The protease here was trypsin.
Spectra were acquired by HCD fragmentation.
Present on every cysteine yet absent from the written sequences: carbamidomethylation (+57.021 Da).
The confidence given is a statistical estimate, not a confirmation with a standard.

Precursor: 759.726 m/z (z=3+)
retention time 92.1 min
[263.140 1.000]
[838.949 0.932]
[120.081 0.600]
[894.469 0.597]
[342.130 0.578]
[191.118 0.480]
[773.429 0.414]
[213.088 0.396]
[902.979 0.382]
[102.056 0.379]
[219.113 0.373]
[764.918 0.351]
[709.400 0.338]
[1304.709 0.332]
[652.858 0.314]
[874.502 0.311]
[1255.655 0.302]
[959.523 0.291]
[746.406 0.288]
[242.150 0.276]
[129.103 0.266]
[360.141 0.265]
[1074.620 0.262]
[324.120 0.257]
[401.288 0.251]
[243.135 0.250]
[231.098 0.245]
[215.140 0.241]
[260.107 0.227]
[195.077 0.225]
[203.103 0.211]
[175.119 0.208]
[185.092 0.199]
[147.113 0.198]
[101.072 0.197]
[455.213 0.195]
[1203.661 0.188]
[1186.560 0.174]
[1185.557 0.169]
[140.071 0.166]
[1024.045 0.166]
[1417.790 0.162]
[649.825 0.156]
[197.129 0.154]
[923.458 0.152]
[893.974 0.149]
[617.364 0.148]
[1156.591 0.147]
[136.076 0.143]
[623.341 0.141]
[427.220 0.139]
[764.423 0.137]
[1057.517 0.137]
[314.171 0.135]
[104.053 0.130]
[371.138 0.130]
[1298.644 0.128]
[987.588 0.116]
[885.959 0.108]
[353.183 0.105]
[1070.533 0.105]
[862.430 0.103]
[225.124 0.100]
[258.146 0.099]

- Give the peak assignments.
  y1+ +R (175.119), y3+ +LL (401.288), y5+ +TD (617.364), y6+ +E (746.406), y7+ +K (874.502), y8+ +L (987.588), y9+ +S (1074.620), y10+ +E (1203.661), y11+ +T (1304.709), y11++ (652.858), y12+ +L (1417.790), y12++ (709.400), y13++ +Q (773.429), y14++ +M (838.949), y15++ +Q (902.979), y16++ +L (959.523), y17++ +E (1024.045), b2+ +ET (231.098), b3+ +E (360.141), y13-H2O++ (764.423), y13-NH3++ (764.918), y15-H2O++ (893.974), y15-NH3++ (894.469), b2-H2O+ (213.088), b3-H2O+ (342.130), b4-H2O+ (455.213), b10-H2O+ (1185.557), a1+ (102.056), a2+ (203.103), LT-H2O internal (197.129), LT internal (215.140), EL-H2O internal (225.124), LQ internal (242.150), EL internal (243.135), KE internal (258.146), QM internal (260.107), Imm-Q (101.072), Imm-M (104.053), b10-H2O+ iso1 (1186.560)

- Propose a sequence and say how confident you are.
  ETELQMQLTESLKETDLLR (confident, 99%)

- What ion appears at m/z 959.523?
  That peak, m/z 959.523, is y16++: the last 16 residues (LQMQLTESLKETDLLR), charge 2+.

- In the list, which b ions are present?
  b2 and b3.